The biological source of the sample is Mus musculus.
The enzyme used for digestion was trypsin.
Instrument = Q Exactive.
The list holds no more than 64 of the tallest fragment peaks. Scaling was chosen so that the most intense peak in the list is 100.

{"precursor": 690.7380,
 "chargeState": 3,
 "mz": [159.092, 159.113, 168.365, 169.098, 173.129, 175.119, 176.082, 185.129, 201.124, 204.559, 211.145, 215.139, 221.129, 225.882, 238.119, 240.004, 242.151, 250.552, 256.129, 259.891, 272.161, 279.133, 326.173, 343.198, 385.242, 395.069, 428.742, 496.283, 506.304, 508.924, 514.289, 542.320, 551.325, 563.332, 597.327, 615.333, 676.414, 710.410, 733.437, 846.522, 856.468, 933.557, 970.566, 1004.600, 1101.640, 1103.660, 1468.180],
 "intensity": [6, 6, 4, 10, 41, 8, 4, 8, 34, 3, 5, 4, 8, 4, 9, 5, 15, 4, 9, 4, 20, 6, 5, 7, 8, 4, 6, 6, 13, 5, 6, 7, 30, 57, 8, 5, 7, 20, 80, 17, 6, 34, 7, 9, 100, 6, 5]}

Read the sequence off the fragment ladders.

A neutral mass of 2069.192 Da follows from the precursor at m/z 690.7380 with charge 3+.

y series, reading in from the C-terminus, initial value water plus a proton (19.018):
y1 175.119: +156.101 = R
y(n) 506.304: +331.185 = an unassigned stretch
y(n) 563.332: +57.028 = G
y(n) 676.414: +113.082 = L/I
y(n) 733.437: +57.023 = G
y(n) 846.522: +113.085 = L/I
y(n) 933.557: +87.035 = S
y(n) 1004.600: +71.043 = A
y(n) 1101.640: +97.040 = P
MH+ exceeds the last y ion by 968.56, corresponding to an unassigned stretch

b series read N-terminus first; origin at a proton (1.007):
b2 201.124: +200.117 = a gap, perhaps L/I + S, or T + V
b3 272.161: +71.037 = A
b4 385.242: +113.081 = L/I
b5 514.289: +129.047 = E
b6 615.333: +101.044 = T
b8 856.468: +241.135 = a gap, perhaps L/I + Q

The complement of y 1101.640 lies 113.10 from b 856.468: L/I

Putting the steps together: <gap 200.117>ALET<gap 241.135>LPASLGLG<gap 331.185>R. This is not a full sequence. Mass does not tell L from I, so L stands for either.

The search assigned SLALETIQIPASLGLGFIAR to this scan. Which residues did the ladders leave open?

200.117 = SL (calculated 200.116)
241.135 = IQ (calculated 241.143)
331.185 = FIA (calculated 331.190)
Peptide mass: 2069.188 Da (calculated).

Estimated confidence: 0.99
Matched peaks:
- 169.098: internal-PA
- 173.129: a(2)
- 175.119: y(1)
- 185.129: internal-LA
- 201.124: b(2)
- 211.145: internal-IP
- 215.139: internal-TI
- 238.119: internal-PAS-H2O
- 242.151: internal-IQ
- 256.129: internal-PAS
- 272.161: b(3)
- 343.198: internal-TIQ
- 385.242: b(4)
- 496.283: b(5)-H2O
- 506.304: y(4)
- 514.289: b(5)
- 542.320: y(11)-H2O 2+
- 551.325: y(11) 2+
- 563.332: y(5)
- 597.327: b(6)-H2O
- 615.333: b(6)
- 676.414: y(6)
- 710.410: b(7)-H2O
- 733.437: y(7)
- 846.522: y(8)
- 856.468: b(8)
- 933.557: y(9)
- 1004.600: y(10)
- 1101.640: y(11)